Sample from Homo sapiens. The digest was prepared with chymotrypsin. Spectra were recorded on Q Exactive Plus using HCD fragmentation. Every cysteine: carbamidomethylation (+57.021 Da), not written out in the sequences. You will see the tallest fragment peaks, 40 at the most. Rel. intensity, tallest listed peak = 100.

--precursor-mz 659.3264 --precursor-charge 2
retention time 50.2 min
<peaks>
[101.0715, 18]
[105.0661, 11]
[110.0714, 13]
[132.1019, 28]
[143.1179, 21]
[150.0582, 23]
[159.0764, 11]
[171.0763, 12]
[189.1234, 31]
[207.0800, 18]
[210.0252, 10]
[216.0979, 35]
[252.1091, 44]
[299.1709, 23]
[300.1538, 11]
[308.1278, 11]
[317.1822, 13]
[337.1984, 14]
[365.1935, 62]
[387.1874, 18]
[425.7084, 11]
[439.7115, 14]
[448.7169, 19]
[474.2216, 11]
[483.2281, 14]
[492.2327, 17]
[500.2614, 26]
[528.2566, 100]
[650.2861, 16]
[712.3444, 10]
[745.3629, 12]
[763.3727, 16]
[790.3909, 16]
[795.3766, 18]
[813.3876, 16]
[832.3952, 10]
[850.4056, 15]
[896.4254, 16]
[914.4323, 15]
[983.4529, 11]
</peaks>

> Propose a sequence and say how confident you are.
GGHLYPSTTSQGL
Chance of being right: 99%

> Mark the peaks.
- imm(Q), 101.0715
- imm(H), 110.0714
- y1, 132.1019
- y2, 189.1234
- int. SQ, 216.0979
- b3, 252.1091
- y3-18, 299.1709
- y3-17, 300.1538
- y3, 317.1822
- a4, 337.1984
- b4, 365.1935
- y4-17, 387.1874
- b9-18(2+), 448.7169
- int. PSTTS, 474.2216
- b10-18(2+), 492.2327
- a5, 500.2614
- b5, 528.2566
- b7, 712.3444
- y8, 790.3909
- b8-18, 795.3766
- b8, 813.3876
- b9-18, 896.4254
- b9, 914.4323
- b10-18, 983.4529

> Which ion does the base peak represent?
That peak, m/z 528.2566, is b5: the first 5 residues (GGHLY), charge 1+.

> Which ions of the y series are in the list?
y1, y2, y3 and y8.

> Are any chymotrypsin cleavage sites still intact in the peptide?
Number missed: 1, directly after L4.